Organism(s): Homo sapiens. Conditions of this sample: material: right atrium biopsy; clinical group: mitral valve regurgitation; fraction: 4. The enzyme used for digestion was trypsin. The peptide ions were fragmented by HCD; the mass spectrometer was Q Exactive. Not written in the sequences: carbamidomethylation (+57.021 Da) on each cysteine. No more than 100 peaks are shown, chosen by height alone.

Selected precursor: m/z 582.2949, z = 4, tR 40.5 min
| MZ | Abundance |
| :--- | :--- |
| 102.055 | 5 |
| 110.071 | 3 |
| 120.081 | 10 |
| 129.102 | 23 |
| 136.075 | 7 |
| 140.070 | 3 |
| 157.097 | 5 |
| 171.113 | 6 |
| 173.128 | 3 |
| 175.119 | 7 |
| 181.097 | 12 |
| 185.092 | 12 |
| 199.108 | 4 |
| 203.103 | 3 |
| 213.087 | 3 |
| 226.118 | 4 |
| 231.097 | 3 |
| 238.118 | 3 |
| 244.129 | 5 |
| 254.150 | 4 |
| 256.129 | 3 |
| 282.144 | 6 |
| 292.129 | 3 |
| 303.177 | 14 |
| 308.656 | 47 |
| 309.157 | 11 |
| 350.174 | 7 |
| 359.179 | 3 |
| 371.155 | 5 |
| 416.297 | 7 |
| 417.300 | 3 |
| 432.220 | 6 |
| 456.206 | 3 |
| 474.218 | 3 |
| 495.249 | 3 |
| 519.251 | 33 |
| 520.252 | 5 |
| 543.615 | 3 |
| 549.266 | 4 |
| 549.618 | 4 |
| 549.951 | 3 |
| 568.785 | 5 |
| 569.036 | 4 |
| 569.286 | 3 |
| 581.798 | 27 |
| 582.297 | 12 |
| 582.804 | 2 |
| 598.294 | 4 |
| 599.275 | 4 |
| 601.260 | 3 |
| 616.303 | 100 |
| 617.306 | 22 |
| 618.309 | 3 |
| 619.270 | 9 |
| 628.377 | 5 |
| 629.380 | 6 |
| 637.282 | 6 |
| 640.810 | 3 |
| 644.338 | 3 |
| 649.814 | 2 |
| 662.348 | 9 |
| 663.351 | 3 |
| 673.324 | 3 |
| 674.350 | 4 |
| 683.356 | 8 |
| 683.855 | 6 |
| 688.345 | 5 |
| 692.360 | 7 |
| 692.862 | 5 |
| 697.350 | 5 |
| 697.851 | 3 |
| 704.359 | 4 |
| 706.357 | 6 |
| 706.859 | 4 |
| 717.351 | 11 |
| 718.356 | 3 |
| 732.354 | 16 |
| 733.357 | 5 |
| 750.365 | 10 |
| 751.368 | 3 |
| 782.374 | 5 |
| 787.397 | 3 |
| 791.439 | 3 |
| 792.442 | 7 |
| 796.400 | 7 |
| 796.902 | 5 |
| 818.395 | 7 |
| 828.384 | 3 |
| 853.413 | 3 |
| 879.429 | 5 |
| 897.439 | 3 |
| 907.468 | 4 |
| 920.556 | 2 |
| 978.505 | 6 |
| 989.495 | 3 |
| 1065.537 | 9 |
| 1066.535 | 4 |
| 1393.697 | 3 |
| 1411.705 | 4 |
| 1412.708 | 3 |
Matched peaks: y5 616.303 | y5²⁺ 308.656 | y4 519.251 | y5 13C 617.306 | b6-H2O 732.354 | y2 303.177 | PT-H2O internal 181.097 | PS internal 185.092 | precursor⁴⁺ 582.297 | y6 717.351 | y5²⁺ 13C 309.157 | b6 750.365 | immonium F 120.081 | b5-H2O 619.270 | y6-H2O²⁺ 350.174 | y1 175.119 | b14-H2O²⁺ 796.400 | immonium Y 136.075 | y7 818.395 | y3 432.220 | b12²⁺ 706.357 | b5 637.282 | PT-CO internal 171.113 | y4 13C 520.252 | PS-CO internal 157.097 | b9-H2O²⁺ 568.785 | b6-H2O 13C 733.357 | DK internal 244.129 | b14-H2O²⁺ 13C 796.902 | b12-H2O²⁺ 697.350 | a1 102.055 | y5-H2O 598.294 | y5-NH3 599.275 | b12 1411.705 | PT internal 199.108 | b12²⁺ 13C 706.859 | y8-H2O 897.439 | y5 13C2 618.309 | b8-H2O²⁺ 495.249 | b9-H2O²⁺ 13C 569.286 | b12 13C 1412.708 | b6 13C 751.368 | b2 231.097 | b4-H2O 456.206 | b12-H2O²⁺ 13C 697.851 | y6²⁺ 359.179 | y6 13C 718.356 | b11-H2O²⁺ 640.810 | b12-H2O 1393.697 | a2 203.103 | b4 474.218 | b2-H2O 213.087 | FGS internal 292.129 | b8-H2O 989.495 | b11²⁺ 649.814
Best candidate: ETDKYIKEFGSLPTTPSEQR, probability 99%
Modified residues: none; Chemical formula: C102H160N26O36; Theoretical neutral mass: 2325.1489 Da; Mass error: +0.7 ppm; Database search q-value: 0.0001; Source protein: Syntaxin-7 (STX7, O15400); Taxon: Homo sapiens; Stretches of unproven order: E1-T2, D3-K4, K7-S11